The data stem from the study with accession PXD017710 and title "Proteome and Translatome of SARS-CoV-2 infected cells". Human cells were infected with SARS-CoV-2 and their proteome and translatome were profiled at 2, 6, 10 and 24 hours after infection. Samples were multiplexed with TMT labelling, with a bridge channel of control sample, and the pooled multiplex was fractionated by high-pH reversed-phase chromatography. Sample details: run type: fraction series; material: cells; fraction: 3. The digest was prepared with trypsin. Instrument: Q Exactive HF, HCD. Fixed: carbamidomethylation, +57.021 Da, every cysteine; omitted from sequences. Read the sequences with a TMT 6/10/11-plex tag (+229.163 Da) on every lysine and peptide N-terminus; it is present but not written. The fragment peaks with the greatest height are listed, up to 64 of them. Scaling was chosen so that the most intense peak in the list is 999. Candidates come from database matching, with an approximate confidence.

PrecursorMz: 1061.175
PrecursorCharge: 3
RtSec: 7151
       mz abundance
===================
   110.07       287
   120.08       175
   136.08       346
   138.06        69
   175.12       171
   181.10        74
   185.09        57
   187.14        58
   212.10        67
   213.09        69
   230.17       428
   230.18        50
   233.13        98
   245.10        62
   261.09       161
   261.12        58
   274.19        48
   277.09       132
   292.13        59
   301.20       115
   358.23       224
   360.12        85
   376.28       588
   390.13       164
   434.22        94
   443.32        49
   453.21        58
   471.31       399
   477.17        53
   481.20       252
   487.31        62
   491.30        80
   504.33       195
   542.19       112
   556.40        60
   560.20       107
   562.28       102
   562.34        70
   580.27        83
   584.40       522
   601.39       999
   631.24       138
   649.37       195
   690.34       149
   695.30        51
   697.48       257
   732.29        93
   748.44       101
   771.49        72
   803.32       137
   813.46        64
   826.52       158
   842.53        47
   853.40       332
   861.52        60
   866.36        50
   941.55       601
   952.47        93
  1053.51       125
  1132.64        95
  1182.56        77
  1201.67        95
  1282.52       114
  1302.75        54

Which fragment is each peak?
175.12 -> y1, 274.19 -> y2, 434.22 -> y3, 562.28 -> y4, 690.34 -> y5, 853.40 -> y6, 952.47 -> y7, 1053.51 -> y8, 1182.56 -> y9, 358.23 -> b1, 471.31 -> b2, 584.40 -> b3, 697.48 -> b4, 826.52 -> b5, 941.55 -> b6, 1201.67 -> b8, 443.32 -> a2, 556.40 -> a3, 185.09 -> internal DP-CO, 213.09 -> internal DP, 233.13 -> internal PY-CO, 261.12 -> internal PY, 292.13 -> internal YQ, 481.20 -> internal PYYG, 120.08 -> imm F, 136.08 -> imm Y, 230.17 -> tag ion

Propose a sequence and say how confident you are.
1. QLIIEDPYYGNDSDFETVYQQCVR, very strong

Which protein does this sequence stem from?
Low molecular weight phosphotyrosine protein phosphatase (ACP1, P24666), residues 125 to 148.

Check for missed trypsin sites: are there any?
No site was missed.

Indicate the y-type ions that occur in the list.
y1, y2, y3, y4, y5, y6, y7, y8 and y9.